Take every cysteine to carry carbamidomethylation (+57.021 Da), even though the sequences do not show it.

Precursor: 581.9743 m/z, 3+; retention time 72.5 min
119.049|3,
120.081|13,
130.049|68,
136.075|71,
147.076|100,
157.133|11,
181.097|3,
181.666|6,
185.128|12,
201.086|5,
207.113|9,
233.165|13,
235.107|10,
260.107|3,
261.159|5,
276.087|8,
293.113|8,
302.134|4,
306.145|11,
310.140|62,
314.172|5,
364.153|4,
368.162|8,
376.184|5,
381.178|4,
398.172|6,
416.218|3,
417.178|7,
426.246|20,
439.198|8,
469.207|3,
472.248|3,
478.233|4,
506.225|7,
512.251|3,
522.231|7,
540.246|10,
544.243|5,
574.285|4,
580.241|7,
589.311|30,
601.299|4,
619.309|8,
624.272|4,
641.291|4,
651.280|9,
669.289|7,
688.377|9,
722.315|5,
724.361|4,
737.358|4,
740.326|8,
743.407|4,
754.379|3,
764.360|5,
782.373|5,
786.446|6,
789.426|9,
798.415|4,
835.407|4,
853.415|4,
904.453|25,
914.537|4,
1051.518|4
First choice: MQAEADALKADGIVGVR (prob. 60%)
Fragment assignments:
mz,ion
786.446,y8
914.537,y9
260.107,b2
798.415,y16-17^2
Likely also present: IAETGFYAYQ (2+, m/z 581.77): y1 147.076, b2 185.128, y2 310.140, b3 314.172, y3 381.178, y4 544.243, b6 619.309, b7 782.373, b8 853.415

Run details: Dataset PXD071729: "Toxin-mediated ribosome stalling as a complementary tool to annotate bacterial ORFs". The sample under study is from Mycobacterium tuberculosis H37Rv. Protease for the digest: trypsin. Data acquired on Orbitrap Eclipse.